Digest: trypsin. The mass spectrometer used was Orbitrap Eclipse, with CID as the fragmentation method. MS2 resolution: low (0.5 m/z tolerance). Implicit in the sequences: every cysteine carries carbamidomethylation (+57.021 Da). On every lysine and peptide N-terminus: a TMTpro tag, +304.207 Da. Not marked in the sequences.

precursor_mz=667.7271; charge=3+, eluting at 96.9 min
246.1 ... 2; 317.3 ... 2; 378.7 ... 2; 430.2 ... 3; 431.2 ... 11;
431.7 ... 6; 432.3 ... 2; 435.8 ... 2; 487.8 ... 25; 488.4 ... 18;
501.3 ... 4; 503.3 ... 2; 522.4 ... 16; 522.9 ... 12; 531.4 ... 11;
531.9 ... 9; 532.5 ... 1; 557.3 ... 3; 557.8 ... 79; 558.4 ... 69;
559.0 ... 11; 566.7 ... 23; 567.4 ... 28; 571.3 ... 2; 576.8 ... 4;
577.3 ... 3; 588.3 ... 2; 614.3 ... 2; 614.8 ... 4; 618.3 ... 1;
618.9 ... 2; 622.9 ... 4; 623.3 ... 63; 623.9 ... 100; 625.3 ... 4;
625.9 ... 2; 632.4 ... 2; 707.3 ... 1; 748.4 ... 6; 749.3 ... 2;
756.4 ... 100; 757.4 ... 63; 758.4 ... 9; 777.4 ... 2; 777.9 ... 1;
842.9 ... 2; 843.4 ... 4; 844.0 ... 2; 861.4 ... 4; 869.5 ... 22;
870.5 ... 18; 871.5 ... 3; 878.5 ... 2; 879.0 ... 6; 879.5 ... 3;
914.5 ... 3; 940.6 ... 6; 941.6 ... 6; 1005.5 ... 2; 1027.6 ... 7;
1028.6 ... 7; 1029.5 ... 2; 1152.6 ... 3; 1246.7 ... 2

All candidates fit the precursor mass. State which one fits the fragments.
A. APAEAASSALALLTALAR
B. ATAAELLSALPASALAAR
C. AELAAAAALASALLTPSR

The answer is B, ATAAELLSALPASALAAR.

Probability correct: 99%
Peak labels: 246.1 -> y2; 317.3 -> y3; 378.7 -> y8²⁺; 430.2 -> y4; 431.2 -> b6²⁺; 487.8 -> b7²⁺; 501.3 -> y5; 531.4 -> b8²⁺ or b3-NH3; 557.8 -> b9-H2O²⁺; 566.7 -> b9²⁺; 623.3 -> b10²⁺; 748.4 -> b5; 749.3 -> b5 M+1; 756.4 -> y8; 757.4 -> y8 M+1; 861.4 -> b6; 869.5 -> y9; 940.6 -> y10; 1027.6 -> y11